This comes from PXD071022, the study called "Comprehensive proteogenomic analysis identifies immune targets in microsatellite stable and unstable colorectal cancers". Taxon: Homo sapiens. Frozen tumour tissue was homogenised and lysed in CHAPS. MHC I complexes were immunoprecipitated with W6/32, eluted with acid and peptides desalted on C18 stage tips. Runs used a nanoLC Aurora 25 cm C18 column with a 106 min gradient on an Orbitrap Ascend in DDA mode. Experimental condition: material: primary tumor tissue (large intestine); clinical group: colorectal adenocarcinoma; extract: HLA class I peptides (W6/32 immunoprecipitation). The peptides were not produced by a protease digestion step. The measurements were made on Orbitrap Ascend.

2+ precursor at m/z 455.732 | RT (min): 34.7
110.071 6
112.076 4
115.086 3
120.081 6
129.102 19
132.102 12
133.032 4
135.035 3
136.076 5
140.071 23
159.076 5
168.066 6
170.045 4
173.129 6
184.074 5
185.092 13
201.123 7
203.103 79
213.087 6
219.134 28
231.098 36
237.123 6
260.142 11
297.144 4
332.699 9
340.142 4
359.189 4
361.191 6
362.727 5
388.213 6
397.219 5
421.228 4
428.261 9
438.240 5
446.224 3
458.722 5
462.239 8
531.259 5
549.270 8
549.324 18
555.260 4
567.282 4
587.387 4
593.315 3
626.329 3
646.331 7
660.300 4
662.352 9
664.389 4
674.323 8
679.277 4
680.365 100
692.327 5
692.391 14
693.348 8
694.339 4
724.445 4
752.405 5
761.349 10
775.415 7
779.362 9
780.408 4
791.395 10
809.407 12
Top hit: TEMKTTSL
Match confidence: confident
Could also be: none found
Chemical formula: C37H67N9O15S
Intensity explained: 58%
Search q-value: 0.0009
Protein match: Serine/threonine-protein kinase SMG1 (SMG1, Q96Q15)
Protein positions: 1056-1063
Protein's organism: Homo sapiens
Order not shown by the fragments: none
Peak assignments: y1 = 132.10; y2-H2O = 201.12; a2 = 203.10; b2-H2O = 213.09; y2 = 219.13; b2 = 231.10; int MK = 260.14; int MKT = 361.19; y4 = 421.23; int MKTT = 462.24; y5 = 549.32; y6-H2O = 662.35; b6-H2O = 674.32; y6 = 680.37; b6 = 692.33; b7-H2O = 761.35; b7 = 779.36; y7-H2O = 791.40; y7 = 809.41